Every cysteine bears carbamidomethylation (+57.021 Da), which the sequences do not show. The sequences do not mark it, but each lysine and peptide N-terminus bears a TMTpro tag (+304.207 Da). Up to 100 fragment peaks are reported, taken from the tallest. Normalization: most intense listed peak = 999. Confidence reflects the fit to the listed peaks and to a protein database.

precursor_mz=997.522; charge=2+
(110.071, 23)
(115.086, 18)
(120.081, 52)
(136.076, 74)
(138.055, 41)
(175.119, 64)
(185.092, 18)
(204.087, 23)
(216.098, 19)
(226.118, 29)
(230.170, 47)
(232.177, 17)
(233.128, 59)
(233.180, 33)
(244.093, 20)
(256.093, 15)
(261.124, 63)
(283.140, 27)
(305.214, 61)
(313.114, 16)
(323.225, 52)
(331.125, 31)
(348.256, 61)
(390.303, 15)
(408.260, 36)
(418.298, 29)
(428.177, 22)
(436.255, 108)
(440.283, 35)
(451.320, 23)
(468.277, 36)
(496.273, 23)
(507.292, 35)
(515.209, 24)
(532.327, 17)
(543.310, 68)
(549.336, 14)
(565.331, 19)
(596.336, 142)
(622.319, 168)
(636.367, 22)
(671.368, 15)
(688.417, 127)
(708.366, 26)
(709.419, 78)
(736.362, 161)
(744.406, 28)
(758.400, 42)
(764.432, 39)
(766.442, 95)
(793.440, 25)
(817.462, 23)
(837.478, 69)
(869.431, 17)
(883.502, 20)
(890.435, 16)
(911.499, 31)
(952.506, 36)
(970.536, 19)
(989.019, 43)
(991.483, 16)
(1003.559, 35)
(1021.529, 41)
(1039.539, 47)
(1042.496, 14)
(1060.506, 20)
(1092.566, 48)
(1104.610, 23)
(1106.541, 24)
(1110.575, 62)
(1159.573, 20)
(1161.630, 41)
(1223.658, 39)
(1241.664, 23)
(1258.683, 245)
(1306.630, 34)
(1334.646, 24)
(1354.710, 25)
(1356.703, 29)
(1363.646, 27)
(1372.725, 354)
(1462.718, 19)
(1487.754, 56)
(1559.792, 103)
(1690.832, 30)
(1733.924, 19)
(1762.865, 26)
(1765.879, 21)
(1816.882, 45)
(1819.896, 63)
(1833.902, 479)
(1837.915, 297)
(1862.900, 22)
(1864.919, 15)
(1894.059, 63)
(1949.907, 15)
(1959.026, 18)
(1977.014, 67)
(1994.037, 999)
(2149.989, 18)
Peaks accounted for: y1 = 175.119, cleaved tag = 305.214, a1 = 408.260, b1 = 436.255, b2 = 507.292, y4 = 532.327, b3 = 622.319, y6 = 688.417, a4 = 708.366, b4 = 736.362, y7 = 817.462, b6 = 890.435, b7 = 991.483, y9 = 1003.559, b8-H2O = 1060.506, y10 = 1104.610, b9-H2O = 1159.573, y11 = 1161.630, y12-NH3 = 1241.664, y12 = 1258.683, b10 = 1306.630, y13-H2O = 1354.710, b11 = 1363.646, y13 = 1372.725, b12 = 1462.718, y14 = 1487.754, prec = 1994.037
Best hit: MADNPGTSVEGVLMLR
ID confidence: confident
PTMs: only the fixed ones; Calculated mass: 1993.0297 Da; Intensity explained: 45%; Bonds covered: 12 of 15; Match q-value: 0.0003; Protein's organism: Rattus norvegicus; Order not shown by the fragments: S8-V9, L13-L15

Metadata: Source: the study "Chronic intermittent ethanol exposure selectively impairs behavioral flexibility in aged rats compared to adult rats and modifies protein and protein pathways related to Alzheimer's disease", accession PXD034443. In terms of species, the sample is from Rattus norvegicus. Recorded for this sample: material: hippocampus; time: aged (70 weeks old at start); tmt mix: ethanol gavage and water gavage rats; fraction: 2. Peptides were produced with trypsin as the protease. Data acquired on Q Exactive HF.